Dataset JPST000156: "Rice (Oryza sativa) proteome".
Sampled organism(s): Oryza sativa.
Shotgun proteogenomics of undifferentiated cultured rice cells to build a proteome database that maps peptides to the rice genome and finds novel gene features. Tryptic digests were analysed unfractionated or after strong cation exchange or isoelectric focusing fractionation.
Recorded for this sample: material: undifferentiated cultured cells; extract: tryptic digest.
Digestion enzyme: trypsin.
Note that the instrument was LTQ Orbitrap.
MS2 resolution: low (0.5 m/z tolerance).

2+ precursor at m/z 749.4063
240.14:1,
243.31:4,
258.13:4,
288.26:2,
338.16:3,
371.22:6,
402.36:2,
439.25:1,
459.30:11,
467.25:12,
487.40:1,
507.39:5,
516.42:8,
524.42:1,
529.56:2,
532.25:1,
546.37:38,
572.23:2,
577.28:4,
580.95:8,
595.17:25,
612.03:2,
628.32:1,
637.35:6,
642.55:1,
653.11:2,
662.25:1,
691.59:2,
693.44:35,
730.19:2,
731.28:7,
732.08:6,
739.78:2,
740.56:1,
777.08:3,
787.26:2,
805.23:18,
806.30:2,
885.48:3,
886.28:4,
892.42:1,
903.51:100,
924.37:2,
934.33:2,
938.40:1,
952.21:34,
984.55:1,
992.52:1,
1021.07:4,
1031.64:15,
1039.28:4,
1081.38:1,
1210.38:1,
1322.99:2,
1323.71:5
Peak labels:
mz,ion
459.30,y4
546.37,y5 +S
693.44,y6 +F
903.51,y8 +PI
1031.64,y9 +Q
516.42,y9^2+
580.95,y10^2+ +E
637.35,y11^2+ +L
338.16,b3 +(pyro)-QLL
467.25,b4 +E
595.17,b5 +Q
805.23,b7 +PI
952.21,b8 +F
1323.71,b12
885.48,y8-18
886.28,y8-17
507.39,y9-18^2+
577.28,b5-18
806.30,b7 isotope
Hits:
1) (pyro)-QLLEQPIFSGNIR [99%]
PTMs: cyclisation to pyroglutamate on the N-terminus
Chemical formula: C68H108N18O20
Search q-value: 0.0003
Stretches of unproven order: Q1-L2, P6-I7, G10-I12